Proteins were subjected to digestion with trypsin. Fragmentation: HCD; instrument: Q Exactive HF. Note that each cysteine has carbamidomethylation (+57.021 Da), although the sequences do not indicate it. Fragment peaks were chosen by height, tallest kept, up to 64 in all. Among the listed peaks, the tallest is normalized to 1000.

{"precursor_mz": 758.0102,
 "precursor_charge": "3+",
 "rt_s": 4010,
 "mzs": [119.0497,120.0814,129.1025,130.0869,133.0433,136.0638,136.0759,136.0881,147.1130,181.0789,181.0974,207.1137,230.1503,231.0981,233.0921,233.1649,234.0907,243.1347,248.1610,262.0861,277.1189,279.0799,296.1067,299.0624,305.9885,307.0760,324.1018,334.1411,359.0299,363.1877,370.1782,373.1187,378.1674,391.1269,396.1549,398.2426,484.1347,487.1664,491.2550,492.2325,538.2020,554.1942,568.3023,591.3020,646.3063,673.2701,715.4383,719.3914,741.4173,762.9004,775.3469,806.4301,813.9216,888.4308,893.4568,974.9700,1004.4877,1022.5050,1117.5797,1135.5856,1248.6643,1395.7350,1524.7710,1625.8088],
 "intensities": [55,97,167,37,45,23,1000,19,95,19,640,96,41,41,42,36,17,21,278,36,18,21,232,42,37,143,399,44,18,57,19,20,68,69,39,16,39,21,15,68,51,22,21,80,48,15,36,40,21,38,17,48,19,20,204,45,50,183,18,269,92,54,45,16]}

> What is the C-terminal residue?
Lysine (K).

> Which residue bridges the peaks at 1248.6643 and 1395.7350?
Subtraction gives 147.0707, which matches the residue mass of phenylalanine (F) (147.0684).

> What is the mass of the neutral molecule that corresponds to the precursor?
Neutral mass = 3 × (m/z − 1.00728) = 2271.009 Da.

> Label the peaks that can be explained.
y1 +K (147.1130), y2 +T (248.1610), y3 +D (363.1877), y4 +E (492.2325), y5 +V (591.3020), y6 +K (719.3914), y7 +S (806.4301), y8 +S (893.4568), y9 +E (1022.5050), y10 +L (1135.5856), y10^2+ (568.3023), y11 +I (1248.6643), y12 +F (1395.7350), y13 +E (1524.7710), y13^2+ (762.9004), y14 +T (1625.8088), y16^2+ +YC (974.9700), b2 +YC (324.1018), b3 +Y (487.1664), y1-18 (129.1025), y1-17 (130.0869), y2-18 (230.1503), y9-18 (1004.4877), y10-18 (1117.5797), a2 (296.1067), int(TE) (231.0981), int(CT-28) (234.0907), int(LE) (243.1347), int(CT) (262.0861), int(EF) (277.1189), int(CTE-18) (373.1187), int(TEF) (378.1674), int(CTE) (391.1269), int(CYC) (484.1347), int(YCTE) (554.1942), Imm-F (120.0814), Imm-C(cam) (133.0433), Imm-Y (136.0759)

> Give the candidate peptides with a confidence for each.
YCYCTEFILESSKVEDTK, 0.99

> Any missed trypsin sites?
The enzyme failed to cut after K13, giving a count of 1.